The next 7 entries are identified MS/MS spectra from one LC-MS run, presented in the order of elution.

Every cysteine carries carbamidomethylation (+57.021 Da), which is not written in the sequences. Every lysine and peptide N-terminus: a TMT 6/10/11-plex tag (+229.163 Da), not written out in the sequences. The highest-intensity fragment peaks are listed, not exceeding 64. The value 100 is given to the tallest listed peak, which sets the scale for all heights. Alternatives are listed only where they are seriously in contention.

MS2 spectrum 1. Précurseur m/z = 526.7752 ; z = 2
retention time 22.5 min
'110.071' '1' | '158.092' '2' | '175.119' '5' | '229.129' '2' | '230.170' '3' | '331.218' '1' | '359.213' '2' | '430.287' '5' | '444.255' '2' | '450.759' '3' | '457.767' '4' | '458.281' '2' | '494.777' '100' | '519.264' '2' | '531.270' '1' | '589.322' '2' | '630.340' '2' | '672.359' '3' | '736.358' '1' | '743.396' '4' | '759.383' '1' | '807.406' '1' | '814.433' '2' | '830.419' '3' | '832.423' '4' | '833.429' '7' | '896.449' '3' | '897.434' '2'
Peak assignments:
175.119	y1 +R
359.213	b1 +E
458.281	b2 +V
589.322	b3 +M
736.358	b4 +M(ox)
158.092	y1-NH3
229.129	y2-NH3
531.270	y5-CH4SO
630.340	y6-CH4SO
672.359	b4-CH4SO
743.396	b5-CH4SO
814.433	b6-CH4SO
331.218	a1
430.287	a2
494.777	precursor-CH4SO++
230.170	cleaved tag
Possible sequences:
1) EVMM(ox)AAR (prob. 85%)
Modified residues: oxidation on M4 | Precursor error: +0.1 ppm | Taxon: Felis catus

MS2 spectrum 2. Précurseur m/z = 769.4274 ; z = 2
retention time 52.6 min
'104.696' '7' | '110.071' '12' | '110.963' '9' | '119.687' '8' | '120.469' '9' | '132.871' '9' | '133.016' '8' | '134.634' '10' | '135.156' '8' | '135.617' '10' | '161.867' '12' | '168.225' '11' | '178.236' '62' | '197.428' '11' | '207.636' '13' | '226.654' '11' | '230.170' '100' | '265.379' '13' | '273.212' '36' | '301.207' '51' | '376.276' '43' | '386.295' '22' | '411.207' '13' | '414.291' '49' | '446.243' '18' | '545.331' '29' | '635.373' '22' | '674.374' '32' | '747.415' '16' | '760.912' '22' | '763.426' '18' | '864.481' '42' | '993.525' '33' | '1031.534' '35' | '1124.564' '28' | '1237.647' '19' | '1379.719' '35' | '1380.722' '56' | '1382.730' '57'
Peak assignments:
376.276	y1 +K
635.373	y3 +QM
763.426	y4 +Q
864.481	y5 +T
993.525	y6 +E
1124.564	y7 +M
1237.647	y8 +L
301.207	b1 +A
414.291	b2 +L
545.331	b3 +M
674.374	b4 +E
1031.534	b7 +TQQ
273.212	a1
386.295	a2
760.912	precursor-NH3++
230.170	cleaved tag
Possible sequences:
1) ALMETQQMK (prob. 99%)
Modified residues: only the fixed ones | Precursor error: -0.5 ppm | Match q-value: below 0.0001

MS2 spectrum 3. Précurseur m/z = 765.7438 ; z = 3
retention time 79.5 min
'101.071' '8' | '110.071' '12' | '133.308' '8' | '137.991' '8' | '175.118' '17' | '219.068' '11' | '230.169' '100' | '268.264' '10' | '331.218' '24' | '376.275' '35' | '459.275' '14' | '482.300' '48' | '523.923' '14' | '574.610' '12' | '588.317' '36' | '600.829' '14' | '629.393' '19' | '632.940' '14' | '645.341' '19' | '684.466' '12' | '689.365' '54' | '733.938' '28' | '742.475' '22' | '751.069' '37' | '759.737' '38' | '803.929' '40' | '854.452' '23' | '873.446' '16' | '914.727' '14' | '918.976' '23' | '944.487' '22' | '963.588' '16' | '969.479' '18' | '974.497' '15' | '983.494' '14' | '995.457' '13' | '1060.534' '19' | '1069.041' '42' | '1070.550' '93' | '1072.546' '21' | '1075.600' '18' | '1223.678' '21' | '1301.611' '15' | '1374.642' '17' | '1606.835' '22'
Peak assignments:
376.275	y1 +K
963.588	y6
482.300	y6++
1223.678	y8 +ME
803.929	y12++
854.452	y13++ +T
918.976	y14++ +E
331.218	b1 +T
459.275	b2 +Q
588.317	b3 +E
689.365	b4 +T
873.446	b6 +PS
944.487	b7 +A
1072.546	b8 +Q
629.393	y3-NH3
742.475	y4-NH3
1075.600	y7-NH3
974.497	y15-NH3++
759.737	precursor-H2O+++
101.071	Imm-Q
230.169	cleaved tag
Possible sequences:
1) TQETPSAQMEGFLNRK (prob. 99%)
Modified residues: only the fixed ones | Precursor error: +0.0 ppm | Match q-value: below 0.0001 | Taxon: Felis catus

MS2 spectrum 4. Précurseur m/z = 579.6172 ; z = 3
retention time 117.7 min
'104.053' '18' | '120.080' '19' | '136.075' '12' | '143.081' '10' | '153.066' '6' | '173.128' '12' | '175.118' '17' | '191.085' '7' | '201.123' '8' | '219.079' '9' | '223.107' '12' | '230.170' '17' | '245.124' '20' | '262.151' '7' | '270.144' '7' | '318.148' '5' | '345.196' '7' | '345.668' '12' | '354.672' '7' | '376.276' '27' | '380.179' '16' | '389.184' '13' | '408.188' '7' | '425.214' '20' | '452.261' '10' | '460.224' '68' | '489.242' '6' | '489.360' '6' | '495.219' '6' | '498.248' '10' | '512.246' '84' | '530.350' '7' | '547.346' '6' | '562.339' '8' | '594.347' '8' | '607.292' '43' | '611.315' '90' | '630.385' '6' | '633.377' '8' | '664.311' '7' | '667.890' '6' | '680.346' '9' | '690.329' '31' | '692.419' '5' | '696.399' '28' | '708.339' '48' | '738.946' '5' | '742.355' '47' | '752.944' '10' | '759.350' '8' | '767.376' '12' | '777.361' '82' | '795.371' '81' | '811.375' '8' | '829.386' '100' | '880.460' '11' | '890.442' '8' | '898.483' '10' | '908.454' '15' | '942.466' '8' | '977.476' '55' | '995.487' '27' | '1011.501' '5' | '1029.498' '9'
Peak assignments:
175.118	y1 +R
262.151	y2 +S
425.214	y3 +Y
512.246	y4 +S
611.315	y5 +V
742.355	y6 +M
829.386	y7 +S
942.466	y8 +L
1029.498	y9 +S
345.196	b1 +D
460.224	b2 +D
607.292	b3 +F
708.339	b4 +T
795.371	b5 +S
908.454	b6 +L
995.487	b7 +S
245.124	y2-NH3
408.188	y3-NH3
495.219	y4-NH3
811.375	y7-H2O
690.329	b4-H2O
777.361	b5-H2O
890.442	b6-H2O
977.476	b7-H2O
680.346	a4
767.376	a5
880.460	a6
173.128	int. SL-CO
191.085	int. SM-CO
201.123	int. SL
219.079	int. SM
318.148	int. SMV
104.053	Imm-M
120.080	Imm-F
136.075	Imm-Y
230.170	cleaved tag
Possible sequences:
1) DDFTSLSMVSYSR (prob. 99%)
Modified residues: only the fixed ones | Precursor error: +0.4 ppm | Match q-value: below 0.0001 | Taxon: Felis catus

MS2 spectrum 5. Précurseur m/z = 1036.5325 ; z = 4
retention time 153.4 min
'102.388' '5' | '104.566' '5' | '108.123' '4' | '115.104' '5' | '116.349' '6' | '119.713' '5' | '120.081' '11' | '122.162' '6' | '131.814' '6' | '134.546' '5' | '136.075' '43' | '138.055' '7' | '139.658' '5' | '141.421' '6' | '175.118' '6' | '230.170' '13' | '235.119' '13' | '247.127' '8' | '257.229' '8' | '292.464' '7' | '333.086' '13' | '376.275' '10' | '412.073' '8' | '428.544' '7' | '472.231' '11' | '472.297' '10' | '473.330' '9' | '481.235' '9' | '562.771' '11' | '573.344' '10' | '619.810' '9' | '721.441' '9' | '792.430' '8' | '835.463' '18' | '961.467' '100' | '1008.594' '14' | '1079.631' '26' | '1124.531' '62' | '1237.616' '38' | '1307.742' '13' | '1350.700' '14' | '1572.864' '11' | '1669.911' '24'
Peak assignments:
175.118	y1 +R
1008.594	y9
1079.631	y10 +A
1307.742	y12 +EV
1572.864	y14 +HQ
1669.911	y15 +P
835.463	y15++
472.297	b2 +EL
573.344	b3 +T
961.467	b7
1124.531	b8 +Y
1237.616	b9 +L
1350.700	b10 +L
235.119	int. PH
333.086	int. CDG
120.081	Imm-F
136.075	Imm-Y
230.170	cleaved tag
Possible sequences:
1) ELTGSEDYLLLACDGFFDVVPHQEVAGLVQSHLVR (prob. 90%)
Modified residues: only the fixed ones | Precursor error: +0.6 ppm | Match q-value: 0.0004 | Taxon: Felis catus

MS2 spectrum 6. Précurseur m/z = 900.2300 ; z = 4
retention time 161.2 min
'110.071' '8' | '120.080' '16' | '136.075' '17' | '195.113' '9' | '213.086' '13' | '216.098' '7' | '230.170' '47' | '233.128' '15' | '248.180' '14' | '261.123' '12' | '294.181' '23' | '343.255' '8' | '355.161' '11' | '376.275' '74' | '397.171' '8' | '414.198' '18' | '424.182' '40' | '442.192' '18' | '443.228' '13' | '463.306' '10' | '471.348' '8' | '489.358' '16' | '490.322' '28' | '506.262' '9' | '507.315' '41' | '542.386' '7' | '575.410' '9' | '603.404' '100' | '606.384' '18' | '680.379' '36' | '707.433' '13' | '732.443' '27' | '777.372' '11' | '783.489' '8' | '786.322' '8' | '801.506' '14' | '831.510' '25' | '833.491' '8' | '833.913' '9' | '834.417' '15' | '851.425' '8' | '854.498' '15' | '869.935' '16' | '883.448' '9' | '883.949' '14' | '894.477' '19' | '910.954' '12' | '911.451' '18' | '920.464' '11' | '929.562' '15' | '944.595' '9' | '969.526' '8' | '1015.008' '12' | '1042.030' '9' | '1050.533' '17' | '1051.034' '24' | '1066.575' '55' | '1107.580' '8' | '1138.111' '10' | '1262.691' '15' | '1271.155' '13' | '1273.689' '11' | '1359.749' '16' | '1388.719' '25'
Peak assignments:
376.275	y1 +K
507.315	y2 +M
606.384	y3 +V
707.433	y4 +T
854.498	y5 +F
969.526	y6 +D
1066.575	y7 +P
1262.691	y9 +PV
1359.749	y10 +P
680.379	y10++
343.255	b1 +L
490.322	b2 +F
603.404	b3 +L
801.506	b5 +PT
929.562	b6 +Q
1273.689	b9 +SQE
1388.719	b10 +D
783.489	b5-H2O
575.410	a3
195.113	int. PP
213.086	int. DP
216.098	int. QS
233.128	int. PY-CO
261.123	int. PY
294.181	int. PPV
414.198	int. PTQS
506.262	int. PPVPD
120.080	Imm-F
136.075	Imm-Y
230.170	cleaved tag
Possible sequences:
1) LFLPTQSQEDPYLSIYNPPVPDFTVMK (prob. 99%)
Modified residues: only the fixed ones | Precursor error: +0.7 ppm | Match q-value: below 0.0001 | Taxon: Felis catus

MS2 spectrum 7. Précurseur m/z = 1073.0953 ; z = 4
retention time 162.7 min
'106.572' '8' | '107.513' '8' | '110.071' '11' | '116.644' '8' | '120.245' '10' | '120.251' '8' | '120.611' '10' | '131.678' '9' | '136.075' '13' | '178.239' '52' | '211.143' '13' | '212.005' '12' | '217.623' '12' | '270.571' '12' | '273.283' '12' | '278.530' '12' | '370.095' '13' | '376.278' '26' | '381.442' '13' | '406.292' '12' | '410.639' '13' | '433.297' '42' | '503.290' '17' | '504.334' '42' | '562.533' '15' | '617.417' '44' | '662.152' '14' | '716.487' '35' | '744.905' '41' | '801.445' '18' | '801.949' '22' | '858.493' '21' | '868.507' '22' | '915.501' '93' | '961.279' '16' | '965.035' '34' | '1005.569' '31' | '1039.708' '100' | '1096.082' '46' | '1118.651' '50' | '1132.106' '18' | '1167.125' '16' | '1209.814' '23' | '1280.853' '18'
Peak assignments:
376.278	y1 +K
433.297	y2 +G
504.334	y3 +A
617.417	y4 +L
716.487	y5 +V
1039.708	y8 +PLI
1209.814	y10 +GL
1280.853	y11 +A
868.507	b6
1005.569	b7 +H
503.290	b7++
1118.651	b8 +L
744.905	b12++
801.445	b13++ +I
915.501	b15++ +LD
965.035	b16++ +V
1096.082	b18++ +FD
1167.125	b20++ +AA
211.143	int. LP
110.071	Imm-H
136.075	Imm-Y
801.949	b13++ 13C
Possible sequences:
1) QAPQTIHLPSGEILDVFDAAEQYQQAGLPLIVLAGK (prob. 90%)
Modified residues: only the fixed ones | Precursor error: +0.2 ppm | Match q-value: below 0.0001 | Taxon: Felis catus

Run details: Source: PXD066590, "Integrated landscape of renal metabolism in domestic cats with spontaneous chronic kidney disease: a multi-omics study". The sample was taken from Felis catus. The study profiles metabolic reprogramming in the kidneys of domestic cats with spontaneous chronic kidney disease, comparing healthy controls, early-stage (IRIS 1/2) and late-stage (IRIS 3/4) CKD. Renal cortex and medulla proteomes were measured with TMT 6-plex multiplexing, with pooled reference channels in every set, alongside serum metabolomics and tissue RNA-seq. Recorded for this sample: material: kidney medulla. Digestion: trypsin. Measurements were performed with Orbitrap Fusion Lumos as the instrument.